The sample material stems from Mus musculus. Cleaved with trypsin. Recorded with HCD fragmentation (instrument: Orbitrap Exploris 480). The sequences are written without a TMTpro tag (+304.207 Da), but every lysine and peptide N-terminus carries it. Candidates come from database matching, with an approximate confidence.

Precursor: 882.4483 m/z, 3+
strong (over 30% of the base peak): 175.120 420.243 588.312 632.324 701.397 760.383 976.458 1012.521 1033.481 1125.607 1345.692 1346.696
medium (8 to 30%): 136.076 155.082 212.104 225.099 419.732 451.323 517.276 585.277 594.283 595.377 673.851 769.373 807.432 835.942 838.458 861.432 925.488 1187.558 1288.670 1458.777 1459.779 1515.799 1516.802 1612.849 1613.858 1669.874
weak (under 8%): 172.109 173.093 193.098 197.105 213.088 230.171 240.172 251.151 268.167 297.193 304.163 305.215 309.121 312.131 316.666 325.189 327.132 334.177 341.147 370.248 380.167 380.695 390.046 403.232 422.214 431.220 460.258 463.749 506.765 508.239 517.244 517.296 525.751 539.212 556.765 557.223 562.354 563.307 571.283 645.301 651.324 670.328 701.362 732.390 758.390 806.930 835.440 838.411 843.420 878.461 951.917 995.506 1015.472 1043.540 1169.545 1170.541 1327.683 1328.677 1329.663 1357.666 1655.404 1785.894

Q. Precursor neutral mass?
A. 2644.323 Da, the result of (m/z minus 1.00728) times 3.

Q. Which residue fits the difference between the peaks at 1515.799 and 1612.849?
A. A gap of 97.050 fits proline (P), residue mass 97.053.

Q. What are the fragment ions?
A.
ion	m/z
y1	175.120
y2	304.163
y3	403.232
y4	517.276
y5	588.312
y6	701.397
y7	838.458
y7^2+	419.732
y8	925.488
y9	1012.521
y9^2+	506.765
y10	1125.607
y10^2+	563.307
y11	1288.670
y12	1345.692
y13	1458.777
y14	1515.799
y15	1612.849
y15^2+	806.930
y16	1669.874
y16^2+	835.440
b1	420.243
b2	517.296
b3	632.324
b4	760.383
b5	861.432
b6	976.458
b7	1033.481
b9	1187.558
b11	1357.666
y5-17	571.283
y12-18	1327.683
y12-17	1328.677
b5-18	843.420
b7-18	1015.472
b9-18	1169.545
a4	732.390
a11	1329.663
int(GP)	155.082
int(SH-28)	197.105
int(GPG)	212.104
int(PD)	213.088
int(SH)	225.099
int(HI)	251.151
int(PGL)	268.167
int(SSH)	312.131
int(GPGL)	325.189
int(DGPG)	327.132
int(LGY)	334.177
int(PDQ)	341.147
int(PDQTD)	557.223
imm. Y	136.076
cleaved tag	305.215
y15^2+ M+1	807.432
y16^2+ M+1	835.942
b9-18 M+1	1170.541
y12 M+1	1346.696
y13 M+1	1459.779
y14 M+1	1516.802
y15 M+1	1613.858

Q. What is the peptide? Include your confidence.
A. DPDQTDGPGLGYLSSHIANVER - 0.99